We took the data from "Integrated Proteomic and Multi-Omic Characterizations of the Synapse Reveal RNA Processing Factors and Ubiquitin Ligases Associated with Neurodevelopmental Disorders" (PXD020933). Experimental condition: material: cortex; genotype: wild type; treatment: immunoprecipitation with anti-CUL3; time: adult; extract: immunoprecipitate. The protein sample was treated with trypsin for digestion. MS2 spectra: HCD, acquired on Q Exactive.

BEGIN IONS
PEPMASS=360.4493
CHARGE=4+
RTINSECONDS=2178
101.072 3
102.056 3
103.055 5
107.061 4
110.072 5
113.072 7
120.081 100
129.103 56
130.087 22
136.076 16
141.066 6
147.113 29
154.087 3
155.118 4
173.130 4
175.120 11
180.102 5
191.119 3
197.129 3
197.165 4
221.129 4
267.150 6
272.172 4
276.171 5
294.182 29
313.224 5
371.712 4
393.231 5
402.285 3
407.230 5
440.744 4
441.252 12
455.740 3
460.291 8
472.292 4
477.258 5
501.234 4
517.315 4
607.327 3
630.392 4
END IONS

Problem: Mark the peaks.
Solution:
  147.113 y_1
  294.182 y_2
  441.252 y_3
  221.129 y_3 2+
  313.224 b_3
  371.712 b_7 2+
  407.230 b_8 2+
  129.103 y_1-H2O
  130.087 y_1-NH3
  276.171 y_2-H2O
  455.740 b_9-NH3 2+
  102.056 imm. E
  120.081 imm. F

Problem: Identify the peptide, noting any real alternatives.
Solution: KIAKDEGANAFFK
Conf.: confident, 99%
Other candidates: none

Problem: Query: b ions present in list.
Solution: b3, b7 and b8.